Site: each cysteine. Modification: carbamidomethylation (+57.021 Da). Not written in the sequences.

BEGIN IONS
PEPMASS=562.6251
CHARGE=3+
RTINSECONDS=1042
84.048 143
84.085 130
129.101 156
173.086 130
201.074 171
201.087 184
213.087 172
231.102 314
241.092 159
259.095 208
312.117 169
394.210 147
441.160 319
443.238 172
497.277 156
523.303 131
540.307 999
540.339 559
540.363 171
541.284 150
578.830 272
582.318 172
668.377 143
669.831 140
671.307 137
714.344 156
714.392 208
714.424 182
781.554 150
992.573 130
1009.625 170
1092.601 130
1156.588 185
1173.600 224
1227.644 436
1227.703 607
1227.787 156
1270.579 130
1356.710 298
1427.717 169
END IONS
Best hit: EEAEAM[+15.9949]NNLKPPQAK
P(correct): 90%
Calculated mass: 1684.8090 Da; Mass error: +26.3 ppm; Measured neutral mass: 1684.853 Da; Stretches of unproven order: M6-K10, P11-K15
Explained peaks: 540.307 y(5), 1156.588 y(10), 578.830 y(10)++, 1227.644 y(11), 1356.710 y(12), 1427.717 y(13), 714.392 y(13)++, 259.095 b(2), 129.101 y(1)-H2O, 523.303 y(5)-NH3, 992.573 y(9)-NH3, 669.831 y(12)-H2O++, 241.092 b(2)-H2O, 312.117 b(3)-H2O, 441.160 b(4)-H2O, 231.102 a(2), 541.284 precursor-CH4SO+++, 201.087 EA internal, 394.210 PPQA internal

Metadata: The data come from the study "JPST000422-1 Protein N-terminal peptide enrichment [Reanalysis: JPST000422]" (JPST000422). HEK293T lysate in PTS buffer, TrypN digestion, SDB StageTip desalting; SCX HPLC (BioIEX) KCl gradient at pH 2.6, 1-min fractions; C18 nanoLC-MS/MS on Orbitrap Fusion Lumos, HCD top10. Recorded for this sample: run type: fraction series; organism: Homo sapiens; strain: HEK293T; material: cells; extract: TrypN digest, SCX salt gradient fractionation; fraction: SCX fraction 28. Proteins were digested with trypsin. Source instrument: Orbitrap Fusion Lumos.